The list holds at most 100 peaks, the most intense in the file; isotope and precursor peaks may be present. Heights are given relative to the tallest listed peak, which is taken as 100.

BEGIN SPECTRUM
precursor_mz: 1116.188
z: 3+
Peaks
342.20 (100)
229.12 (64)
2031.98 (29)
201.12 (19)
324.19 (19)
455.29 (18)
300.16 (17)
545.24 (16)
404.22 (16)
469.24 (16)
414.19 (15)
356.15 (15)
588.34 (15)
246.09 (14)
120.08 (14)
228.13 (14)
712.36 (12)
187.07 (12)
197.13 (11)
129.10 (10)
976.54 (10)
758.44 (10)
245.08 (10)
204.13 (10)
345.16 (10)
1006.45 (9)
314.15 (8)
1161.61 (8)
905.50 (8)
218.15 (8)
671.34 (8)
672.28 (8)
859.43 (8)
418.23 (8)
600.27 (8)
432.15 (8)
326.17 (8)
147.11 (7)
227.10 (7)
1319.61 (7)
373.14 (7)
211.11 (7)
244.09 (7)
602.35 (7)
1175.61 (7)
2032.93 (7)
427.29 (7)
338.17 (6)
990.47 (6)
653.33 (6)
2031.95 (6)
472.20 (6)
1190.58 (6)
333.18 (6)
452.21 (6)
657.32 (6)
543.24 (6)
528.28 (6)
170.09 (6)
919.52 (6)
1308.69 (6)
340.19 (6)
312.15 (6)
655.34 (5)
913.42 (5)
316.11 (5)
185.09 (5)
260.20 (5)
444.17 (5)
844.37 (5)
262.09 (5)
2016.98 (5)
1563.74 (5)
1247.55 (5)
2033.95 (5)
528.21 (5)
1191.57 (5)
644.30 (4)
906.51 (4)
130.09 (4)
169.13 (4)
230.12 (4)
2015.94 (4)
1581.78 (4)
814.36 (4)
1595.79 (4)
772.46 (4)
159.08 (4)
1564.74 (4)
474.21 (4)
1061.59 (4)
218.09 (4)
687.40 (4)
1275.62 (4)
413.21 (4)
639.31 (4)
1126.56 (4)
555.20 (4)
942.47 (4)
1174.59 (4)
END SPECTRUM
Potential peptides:
1. DAINMVEAGADEVPEEIMLEAIM[Oxidation]FGHEEIK: 85%
2. DAINMVEAGADEVPEEIM[Oxidation]LEAIMFGHEEIK: 10%
Localization is not certain.
Calculated monoisotopic mass: 3345.5455 Da; Explained intensity: 29%; Backbone bonds with an ion: 16 of 29; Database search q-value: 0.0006; Precursor neutral mass: 3345.542 Da
Peak annotations, taking the likeliest candidate: 120.08: Imm-F, 129.10: y1-H2O, 130.09: y1-NH3, 147.11: y1, 159.08: a2, 187.07: b2, 244.09: int. GAD, 260.20: y2, 300.16: b3, 316.11: int. ADE, 326.17: int. EVP, 345.16: int. NMV, 356.15: int. PEE, 373.14: int. GADE, 414.19: b4, 528.21: b5-NH3, 545.24: b5, 600.27: int. PEEIM, 644.30: b6, 655.34: y5, 712.36: y6, 844.37: b8, 859.43: y7, 942.47: y8-CH4SO, 1006.45: y8, 1190.58: y10, 1319.61: y11, 1563.74: y13, 1564.74: y13 iso1, 2031.98: y17

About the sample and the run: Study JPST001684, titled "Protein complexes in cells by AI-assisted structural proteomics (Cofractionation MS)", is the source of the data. The sample material stems from Bacillus subtilis subsp. subtilis str. 168. The digesting enzyme was trypsin. Measurements were performed with Q Exactive as the instrument.